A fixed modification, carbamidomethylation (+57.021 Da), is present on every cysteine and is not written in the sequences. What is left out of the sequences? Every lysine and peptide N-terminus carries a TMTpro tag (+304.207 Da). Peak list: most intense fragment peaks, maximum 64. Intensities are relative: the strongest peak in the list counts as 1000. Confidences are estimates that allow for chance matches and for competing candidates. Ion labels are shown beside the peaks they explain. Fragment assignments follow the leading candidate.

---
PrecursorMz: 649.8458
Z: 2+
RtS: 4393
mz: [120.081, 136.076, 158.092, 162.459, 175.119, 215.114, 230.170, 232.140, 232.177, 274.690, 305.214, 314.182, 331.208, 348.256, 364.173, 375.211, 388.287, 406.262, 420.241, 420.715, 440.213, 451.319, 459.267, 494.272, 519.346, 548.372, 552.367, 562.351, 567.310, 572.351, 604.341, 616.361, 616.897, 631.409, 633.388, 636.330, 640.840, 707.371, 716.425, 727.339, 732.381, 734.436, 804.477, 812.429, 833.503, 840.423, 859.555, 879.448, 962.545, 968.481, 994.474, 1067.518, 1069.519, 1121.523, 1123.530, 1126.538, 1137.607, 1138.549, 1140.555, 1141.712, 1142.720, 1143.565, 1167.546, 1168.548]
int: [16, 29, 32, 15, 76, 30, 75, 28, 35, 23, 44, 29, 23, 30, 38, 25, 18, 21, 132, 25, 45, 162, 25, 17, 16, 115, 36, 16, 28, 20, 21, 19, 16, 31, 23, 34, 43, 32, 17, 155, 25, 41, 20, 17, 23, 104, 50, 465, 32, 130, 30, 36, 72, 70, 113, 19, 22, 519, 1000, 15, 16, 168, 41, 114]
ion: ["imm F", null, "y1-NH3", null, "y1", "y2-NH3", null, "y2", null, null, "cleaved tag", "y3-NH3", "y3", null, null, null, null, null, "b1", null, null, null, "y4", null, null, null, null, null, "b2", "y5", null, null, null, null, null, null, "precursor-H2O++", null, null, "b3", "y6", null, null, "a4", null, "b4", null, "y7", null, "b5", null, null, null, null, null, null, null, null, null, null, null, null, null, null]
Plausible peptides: {"DFCIQVGR": 0.99}
PTMs: only the fixed ones
Chemical formula: C50[13C]7H92N14[15N]2O16S
Explained intensity: 30%
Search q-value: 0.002
Observed mass: 1297.677 Da
Order not fixed by the main ion series: none

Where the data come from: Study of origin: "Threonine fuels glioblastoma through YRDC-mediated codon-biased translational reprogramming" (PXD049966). The sample is from Homo sapiens. The sample: strain: GSC456; material: glioblastoma stem cells; health: glioblastoma; fraction: 04. The peptides come from proteins digested with trypsin. Fragmentation: HCD; instrument: Orbitrap Fusion Lumos.